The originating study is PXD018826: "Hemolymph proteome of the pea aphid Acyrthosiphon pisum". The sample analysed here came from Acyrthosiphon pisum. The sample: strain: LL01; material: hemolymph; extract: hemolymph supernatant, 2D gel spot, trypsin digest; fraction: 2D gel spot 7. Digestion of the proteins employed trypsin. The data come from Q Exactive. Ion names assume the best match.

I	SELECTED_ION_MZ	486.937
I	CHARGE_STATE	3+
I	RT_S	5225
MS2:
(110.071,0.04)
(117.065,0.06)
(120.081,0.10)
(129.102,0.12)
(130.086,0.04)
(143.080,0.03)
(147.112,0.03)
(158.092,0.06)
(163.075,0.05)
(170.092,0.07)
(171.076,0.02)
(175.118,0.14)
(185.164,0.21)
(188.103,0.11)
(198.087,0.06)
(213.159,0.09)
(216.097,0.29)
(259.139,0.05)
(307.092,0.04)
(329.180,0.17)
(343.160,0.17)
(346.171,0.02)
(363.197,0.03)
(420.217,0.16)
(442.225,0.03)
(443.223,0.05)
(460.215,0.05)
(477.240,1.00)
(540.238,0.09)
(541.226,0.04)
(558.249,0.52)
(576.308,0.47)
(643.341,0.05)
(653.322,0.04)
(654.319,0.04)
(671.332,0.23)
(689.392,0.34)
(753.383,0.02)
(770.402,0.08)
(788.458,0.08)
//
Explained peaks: 175.118 = y(1) +R; 363.197 = y(3) +ST; 420.217 = y(4) +G; 477.240 = y(5) +G; 576.308 = y(6) +V; 689.392 = y(7) +L; 788.458 = y(8) +V; 216.097 = b(2) +[Carbamidomethyl]-SA; 329.180 = b(3) +I; 443.223 = b(4) +N; 558.249 = b(5) +D; 671.332 = b(6) +I; 770.402 = b(7) +V; 158.092 = y(1)-NH3; 259.139 = y(2)-NH3; 346.171 = y(3)-NH3; 460.215 = y(5)-NH3; 198.087 = b(2)-H2O; 540.238 = b(5)-H2O; 541.226 = b(5)-NH3; 653.322 = b(6)-H2O; 117.065 = a(1); 188.103 = a(2); 643.341 = a(6); 185.164 = IV-CO internal; 213.159 = IV internal; 343.160 = IND internal; 442.225 = NDIV internal
Leading candidate: [Carbamidomethyl]-SAINDIVLVGGSTR (75%); alternatively another sequence or form (25%)